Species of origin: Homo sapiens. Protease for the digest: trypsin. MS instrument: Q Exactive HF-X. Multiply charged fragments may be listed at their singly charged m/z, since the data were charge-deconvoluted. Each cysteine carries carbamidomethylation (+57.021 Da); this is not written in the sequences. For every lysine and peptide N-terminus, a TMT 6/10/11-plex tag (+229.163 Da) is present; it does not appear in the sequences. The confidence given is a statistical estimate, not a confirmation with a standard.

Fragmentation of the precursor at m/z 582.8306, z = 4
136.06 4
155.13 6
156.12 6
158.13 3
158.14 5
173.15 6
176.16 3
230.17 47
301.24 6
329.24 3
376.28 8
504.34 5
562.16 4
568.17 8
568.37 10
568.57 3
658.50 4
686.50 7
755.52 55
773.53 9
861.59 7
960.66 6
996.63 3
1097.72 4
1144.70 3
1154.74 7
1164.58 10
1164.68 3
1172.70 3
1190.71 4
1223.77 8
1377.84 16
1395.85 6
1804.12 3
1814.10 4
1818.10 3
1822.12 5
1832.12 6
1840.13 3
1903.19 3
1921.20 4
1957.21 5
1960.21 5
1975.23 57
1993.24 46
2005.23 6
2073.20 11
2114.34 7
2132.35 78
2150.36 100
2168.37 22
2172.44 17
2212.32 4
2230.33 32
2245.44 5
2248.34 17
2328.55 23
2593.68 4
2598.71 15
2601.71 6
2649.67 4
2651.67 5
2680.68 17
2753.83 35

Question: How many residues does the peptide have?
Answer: The peptide has 12 residues.

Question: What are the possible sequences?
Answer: VKS(ph)PGS(ph)GHVKQK (99%)

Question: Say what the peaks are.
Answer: 376.28 [y1], 504.34 [y2], 861.59 [y3], 960.66 [y4], 1097.72 [y5], 1154.74 [y6], 329.24 [b1], 686.50 [b2], 1223.77 [y7-H3PO4], 1377.84 [y9-H3PO4], 755.52 [b3-H3PO4], 301.24 [a1], 658.50 [a2], 230.17 [tag ion]